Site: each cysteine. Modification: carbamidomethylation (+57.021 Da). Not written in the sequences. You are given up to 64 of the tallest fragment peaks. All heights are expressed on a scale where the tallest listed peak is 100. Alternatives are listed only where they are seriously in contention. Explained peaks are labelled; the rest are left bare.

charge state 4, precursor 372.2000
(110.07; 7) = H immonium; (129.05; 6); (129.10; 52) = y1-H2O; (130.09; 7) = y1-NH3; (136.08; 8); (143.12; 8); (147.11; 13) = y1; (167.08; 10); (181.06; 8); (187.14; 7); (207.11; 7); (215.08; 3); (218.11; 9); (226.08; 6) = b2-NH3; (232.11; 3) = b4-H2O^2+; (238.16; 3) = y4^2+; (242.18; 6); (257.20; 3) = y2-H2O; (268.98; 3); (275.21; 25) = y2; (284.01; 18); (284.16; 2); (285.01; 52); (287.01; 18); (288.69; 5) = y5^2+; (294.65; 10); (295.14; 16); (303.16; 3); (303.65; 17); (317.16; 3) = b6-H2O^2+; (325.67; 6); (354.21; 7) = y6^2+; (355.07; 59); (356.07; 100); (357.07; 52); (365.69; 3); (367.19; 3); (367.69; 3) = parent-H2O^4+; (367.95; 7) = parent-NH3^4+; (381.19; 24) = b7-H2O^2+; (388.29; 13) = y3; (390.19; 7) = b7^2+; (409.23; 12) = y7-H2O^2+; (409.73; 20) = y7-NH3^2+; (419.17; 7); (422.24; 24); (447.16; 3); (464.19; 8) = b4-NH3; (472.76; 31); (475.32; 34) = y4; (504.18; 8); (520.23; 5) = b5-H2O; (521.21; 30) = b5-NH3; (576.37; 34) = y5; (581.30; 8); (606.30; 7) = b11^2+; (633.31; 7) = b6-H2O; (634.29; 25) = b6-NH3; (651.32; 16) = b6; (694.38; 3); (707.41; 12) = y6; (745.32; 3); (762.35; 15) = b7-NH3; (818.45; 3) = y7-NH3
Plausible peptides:
1. QNTHGIQMTSIKK - firm
Mods: none | Chemical formula: C62H108N20O20S | Precursor mass error: -4.1 ppm | Explained intensity: 45% | Bonds covered: 7 of 12 | Protein: Tumor protein 63 (TP63, Q9H3D4) | Taxon: Homo sapiens | Precursor neutral mass: 1484.771 Da

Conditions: The sample under study is from Homo sapiens. Proteins were digested with trypsin. The experiment used HCD for fragmentation.